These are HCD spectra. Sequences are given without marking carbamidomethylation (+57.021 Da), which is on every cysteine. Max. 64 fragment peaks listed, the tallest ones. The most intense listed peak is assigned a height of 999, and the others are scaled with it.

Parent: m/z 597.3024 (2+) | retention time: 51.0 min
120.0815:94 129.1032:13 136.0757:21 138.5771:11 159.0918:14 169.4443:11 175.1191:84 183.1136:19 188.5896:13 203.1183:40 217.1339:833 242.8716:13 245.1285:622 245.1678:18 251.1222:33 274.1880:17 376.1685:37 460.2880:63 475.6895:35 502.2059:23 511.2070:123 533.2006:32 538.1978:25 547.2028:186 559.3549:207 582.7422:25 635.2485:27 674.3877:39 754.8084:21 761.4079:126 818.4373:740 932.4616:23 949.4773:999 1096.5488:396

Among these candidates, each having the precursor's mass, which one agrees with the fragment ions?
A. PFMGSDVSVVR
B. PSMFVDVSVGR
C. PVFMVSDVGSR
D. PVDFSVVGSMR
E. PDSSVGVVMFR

A, peptide PFMGSDVSVVR.

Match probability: 0.99
Fragment ions:
mz,ion
120.08,imm F
175.12,y1
217.13,a2
245.13,b2
274.19,y2
376.17,b3
460.29,y4
502.21,b5-H2O
559.35,y5
635.25,b6
674.39,y6
761.41,y7
818.44,y8
949.48,y9
1096.55,y10